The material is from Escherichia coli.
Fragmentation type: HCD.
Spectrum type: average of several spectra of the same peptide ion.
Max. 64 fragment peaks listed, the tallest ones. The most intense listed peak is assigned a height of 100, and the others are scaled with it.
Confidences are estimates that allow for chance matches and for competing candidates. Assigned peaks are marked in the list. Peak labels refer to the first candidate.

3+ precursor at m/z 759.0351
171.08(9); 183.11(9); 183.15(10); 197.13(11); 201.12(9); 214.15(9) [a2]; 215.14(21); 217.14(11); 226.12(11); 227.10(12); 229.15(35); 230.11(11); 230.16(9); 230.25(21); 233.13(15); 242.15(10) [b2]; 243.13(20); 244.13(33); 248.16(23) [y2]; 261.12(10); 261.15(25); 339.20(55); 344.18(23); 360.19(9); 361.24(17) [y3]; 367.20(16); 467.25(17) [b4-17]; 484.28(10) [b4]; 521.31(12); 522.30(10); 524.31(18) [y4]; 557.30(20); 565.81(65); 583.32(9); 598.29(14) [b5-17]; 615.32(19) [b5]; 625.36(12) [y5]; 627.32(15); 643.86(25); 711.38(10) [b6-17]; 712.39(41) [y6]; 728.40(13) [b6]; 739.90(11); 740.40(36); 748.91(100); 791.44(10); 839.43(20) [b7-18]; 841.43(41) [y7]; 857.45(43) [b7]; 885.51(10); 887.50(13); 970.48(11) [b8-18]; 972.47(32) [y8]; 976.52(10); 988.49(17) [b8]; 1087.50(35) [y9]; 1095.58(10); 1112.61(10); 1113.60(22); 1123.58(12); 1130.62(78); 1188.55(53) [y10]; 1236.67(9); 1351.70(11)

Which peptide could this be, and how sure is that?
QLLEMLEMVTDMESTYLTK (prob. 99%)

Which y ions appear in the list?
y2, y3, y4, y5, y6, y7, y8, y9 and y10.

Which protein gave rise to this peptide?
Diguanylate cyclase DgcP (dgcP, P76245), residues 25 to 43.